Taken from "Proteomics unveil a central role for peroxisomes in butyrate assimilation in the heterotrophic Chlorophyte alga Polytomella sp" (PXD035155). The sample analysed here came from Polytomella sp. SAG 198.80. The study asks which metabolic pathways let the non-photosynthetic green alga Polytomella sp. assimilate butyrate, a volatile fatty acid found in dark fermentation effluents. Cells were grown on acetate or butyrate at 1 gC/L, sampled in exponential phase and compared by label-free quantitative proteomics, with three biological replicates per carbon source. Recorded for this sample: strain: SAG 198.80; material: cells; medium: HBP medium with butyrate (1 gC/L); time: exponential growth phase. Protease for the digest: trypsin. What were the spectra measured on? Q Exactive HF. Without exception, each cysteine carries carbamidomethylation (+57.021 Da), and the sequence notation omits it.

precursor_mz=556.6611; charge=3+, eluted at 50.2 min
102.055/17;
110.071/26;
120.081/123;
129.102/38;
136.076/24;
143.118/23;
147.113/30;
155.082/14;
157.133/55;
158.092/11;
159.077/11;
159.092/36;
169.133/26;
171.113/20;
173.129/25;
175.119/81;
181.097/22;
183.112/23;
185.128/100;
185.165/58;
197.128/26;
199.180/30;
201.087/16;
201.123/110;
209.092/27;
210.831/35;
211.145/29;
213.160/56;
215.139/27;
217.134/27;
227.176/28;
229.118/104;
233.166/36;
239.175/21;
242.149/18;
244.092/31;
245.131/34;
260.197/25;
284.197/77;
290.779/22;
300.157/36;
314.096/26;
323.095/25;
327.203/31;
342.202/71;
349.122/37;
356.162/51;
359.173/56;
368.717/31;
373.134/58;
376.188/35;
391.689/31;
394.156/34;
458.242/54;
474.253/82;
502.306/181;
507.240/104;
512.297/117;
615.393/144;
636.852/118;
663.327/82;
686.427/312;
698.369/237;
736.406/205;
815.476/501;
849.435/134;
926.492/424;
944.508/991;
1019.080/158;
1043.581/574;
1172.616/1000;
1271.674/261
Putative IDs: {"IAVIVEVEEAIAQKR": "secure"}
Modifications: none
Calculated monoisotopic mass: 1666.9618 Da
Cleavages seen: 11 of 14
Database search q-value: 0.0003
Protein match: UTP-monosaccharide-1-phosphate uridylyltransferase (PPAR00522_LOCUS19656, A0A7S0VJK7)
Residues: 873-887
Measured neutral mass: 1666.961 Da
Annotated peaks:
m/z 1172.62: y10
m/z 944.51: y8
m/z 1043.58: y9
m/z 815.48: y7
m/z 926.49: y8-H2O
m/z 686.43: y6
m/z 1271.67: y11
m/z 502.31: y4
m/z 615.39: y5
m/z 201.12: int VE-CO
m/z 229.12: int VE
m/z 185.13: b2
m/z 175.12: y1
m/z 284.20: b3
m/z 342.20: int IVE
m/z 185.17: int VI-CO
m/z 213.16: int VI
m/z 157.13: a2
m/z 143.12: int AV-CO
m/z 171.11: int AV
m/z 102.06: imm E
m/z 201.09: int EA
m/z 158.09: y1-NH3